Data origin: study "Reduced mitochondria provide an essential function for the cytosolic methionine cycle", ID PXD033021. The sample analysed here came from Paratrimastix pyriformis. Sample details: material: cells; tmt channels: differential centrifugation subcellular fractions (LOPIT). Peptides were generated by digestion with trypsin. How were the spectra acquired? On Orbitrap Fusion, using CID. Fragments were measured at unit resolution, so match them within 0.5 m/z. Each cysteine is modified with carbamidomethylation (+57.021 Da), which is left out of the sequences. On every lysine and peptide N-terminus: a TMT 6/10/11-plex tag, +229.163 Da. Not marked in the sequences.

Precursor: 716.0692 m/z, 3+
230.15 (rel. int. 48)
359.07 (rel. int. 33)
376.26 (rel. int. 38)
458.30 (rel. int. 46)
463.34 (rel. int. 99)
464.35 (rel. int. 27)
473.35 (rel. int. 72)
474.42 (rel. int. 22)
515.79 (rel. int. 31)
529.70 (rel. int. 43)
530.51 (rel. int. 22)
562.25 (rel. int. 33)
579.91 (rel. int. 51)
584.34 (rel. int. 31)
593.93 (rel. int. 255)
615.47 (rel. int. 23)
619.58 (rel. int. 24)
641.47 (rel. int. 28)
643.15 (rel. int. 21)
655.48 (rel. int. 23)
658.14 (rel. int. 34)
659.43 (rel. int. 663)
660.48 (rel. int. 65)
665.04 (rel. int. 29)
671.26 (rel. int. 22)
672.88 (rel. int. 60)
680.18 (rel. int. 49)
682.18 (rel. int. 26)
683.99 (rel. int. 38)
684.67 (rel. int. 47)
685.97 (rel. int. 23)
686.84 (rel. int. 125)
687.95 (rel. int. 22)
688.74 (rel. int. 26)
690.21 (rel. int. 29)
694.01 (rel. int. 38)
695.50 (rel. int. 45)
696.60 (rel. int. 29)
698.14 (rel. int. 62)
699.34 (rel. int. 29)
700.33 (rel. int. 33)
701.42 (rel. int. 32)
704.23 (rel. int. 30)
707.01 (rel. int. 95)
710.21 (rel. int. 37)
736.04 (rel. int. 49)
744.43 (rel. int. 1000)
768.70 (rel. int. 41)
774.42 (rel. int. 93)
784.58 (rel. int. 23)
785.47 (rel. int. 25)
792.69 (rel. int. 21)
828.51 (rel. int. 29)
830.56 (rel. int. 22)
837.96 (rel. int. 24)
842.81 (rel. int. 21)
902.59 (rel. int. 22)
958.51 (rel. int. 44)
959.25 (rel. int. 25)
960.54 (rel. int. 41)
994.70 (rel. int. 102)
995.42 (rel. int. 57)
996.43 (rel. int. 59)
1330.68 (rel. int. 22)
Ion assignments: 376.26 = y1; 463.34 = y2; 562.25 = y3; 659.43 = y4; 774.42 = y5; 960.54 = y6; 593.93 = b6++; 686.84 = b7++; 744.43 = b8++; 641.47 = y4-H2O; 707.01 = y10-H2O++; 785.47 = a3; 660.48 = y4 isotope
Best match: EKPNMQWDPVSK - 0.99
Modified residues: only the fixed ones
Error: -0.2 ppm
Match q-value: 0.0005
Protein: Tenascin (PAPYR_951, A0ABQ8UT77)
Taxon: Paratrimastix pyriformis
Neutral mass: 2145.186 Da